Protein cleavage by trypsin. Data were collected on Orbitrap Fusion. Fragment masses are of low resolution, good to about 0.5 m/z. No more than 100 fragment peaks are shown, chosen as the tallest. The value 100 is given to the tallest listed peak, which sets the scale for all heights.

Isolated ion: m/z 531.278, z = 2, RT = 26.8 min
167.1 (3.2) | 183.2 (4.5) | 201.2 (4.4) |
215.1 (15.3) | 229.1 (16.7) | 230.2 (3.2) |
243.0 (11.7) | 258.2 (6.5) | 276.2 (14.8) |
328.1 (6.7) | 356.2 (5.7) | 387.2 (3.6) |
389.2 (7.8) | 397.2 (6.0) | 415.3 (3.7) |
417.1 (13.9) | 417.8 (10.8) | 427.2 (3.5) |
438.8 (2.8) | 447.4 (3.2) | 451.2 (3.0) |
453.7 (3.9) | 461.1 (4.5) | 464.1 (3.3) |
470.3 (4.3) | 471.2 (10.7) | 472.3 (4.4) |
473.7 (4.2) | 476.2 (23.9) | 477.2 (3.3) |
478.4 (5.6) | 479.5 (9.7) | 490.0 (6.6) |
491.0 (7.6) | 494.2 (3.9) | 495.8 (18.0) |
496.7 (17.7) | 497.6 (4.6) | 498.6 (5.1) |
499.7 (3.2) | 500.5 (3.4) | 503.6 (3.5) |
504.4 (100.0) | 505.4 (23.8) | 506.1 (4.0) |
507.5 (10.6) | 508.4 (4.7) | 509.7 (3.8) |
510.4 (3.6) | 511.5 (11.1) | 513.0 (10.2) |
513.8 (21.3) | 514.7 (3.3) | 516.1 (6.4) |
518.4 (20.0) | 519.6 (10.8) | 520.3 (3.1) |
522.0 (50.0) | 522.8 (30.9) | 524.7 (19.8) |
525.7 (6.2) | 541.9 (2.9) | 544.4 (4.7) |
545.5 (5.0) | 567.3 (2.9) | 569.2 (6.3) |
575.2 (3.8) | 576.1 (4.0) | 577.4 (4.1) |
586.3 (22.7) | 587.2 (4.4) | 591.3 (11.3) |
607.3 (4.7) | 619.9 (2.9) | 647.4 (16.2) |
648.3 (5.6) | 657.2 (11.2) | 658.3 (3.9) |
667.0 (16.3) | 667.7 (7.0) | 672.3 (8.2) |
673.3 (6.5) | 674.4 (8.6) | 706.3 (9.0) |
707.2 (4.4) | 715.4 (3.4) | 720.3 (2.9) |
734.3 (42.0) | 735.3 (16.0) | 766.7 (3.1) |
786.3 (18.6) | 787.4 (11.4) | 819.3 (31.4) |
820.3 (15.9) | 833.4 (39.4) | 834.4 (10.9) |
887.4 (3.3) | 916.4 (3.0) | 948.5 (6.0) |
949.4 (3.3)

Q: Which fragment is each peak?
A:
229.1: b2
258.2: y2-H2O
276.2: y2
328.1: b3
387.2: a4
389.2: y3
397.2: b4-H2O
415.3: b4
518.4: y4
522.0: precursor-H2O++
647.4: y5
648.3: y5 isotope
673.3: b6
734.3: y6
735.3: y6 isotope
786.3: b7
787.4: b7 isotope
833.4: y7
834.4: y7 isotope
887.4: b8
948.5: y8
949.4: y8 isotope

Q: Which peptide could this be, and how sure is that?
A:
  LDVSEELTR: 0.99

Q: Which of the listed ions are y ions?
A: y2, y3, y4, y5, y6, y7 and y8.

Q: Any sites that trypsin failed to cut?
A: Zero missed sites.

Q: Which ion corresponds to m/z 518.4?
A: The identity of the m/z 518.4 peak is y4: the last 4 residues (ELTR), charge 1+.

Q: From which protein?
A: YicC family protein (B2M23_10000, A0AAC9QUG9), residues 217 to 225; the same sequence is also encoded elsewhere (other genes: 1).